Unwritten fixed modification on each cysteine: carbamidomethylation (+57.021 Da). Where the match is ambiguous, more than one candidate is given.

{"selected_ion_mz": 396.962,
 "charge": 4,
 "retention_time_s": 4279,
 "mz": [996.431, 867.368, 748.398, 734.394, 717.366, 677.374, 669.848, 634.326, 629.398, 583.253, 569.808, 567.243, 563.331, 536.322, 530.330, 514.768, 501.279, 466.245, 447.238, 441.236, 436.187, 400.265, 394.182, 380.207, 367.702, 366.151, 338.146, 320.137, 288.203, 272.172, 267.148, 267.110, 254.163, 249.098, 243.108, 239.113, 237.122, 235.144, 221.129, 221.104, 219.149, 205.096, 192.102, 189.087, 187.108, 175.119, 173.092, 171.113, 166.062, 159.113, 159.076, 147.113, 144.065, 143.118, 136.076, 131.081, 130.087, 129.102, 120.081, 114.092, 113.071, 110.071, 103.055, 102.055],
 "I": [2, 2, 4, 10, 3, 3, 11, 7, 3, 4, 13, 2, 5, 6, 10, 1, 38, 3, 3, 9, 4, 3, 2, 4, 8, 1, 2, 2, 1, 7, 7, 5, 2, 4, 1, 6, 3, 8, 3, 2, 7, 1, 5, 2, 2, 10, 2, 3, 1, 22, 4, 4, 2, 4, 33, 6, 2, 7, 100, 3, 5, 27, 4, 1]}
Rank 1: FVAEHPRPDTFIR, near certain
Mods: none
Intensity explained: 55%
Residues whose order the peaks leave open: F1-V2, P6-R7, P8-D9, T10-F11
Annotated peaks: 175.119 = y1, 288.203 = y2, 536.322 = y4, 748.398 = y6, 501.279 = y8++, 569.808 = y9++, 380.207 = y9+++, 634.326 = y10++, 669.848 = y11++, 219.149 = a2, 143.118 = int(VA-CO), 171.113 = int(VA), 239.113 = int(EH-CO), 249.098 = int(EH-H2O), 254.163 = int(PR), 267.110 = int(EH), 320.137 = int(AEH-H2O), 338.146 = int(AEH), 102.055 = immonium E, 110.071 = immonium H, 120.081 = immonium F

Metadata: The protease here was trypsin. MS instrument: Q Exactive.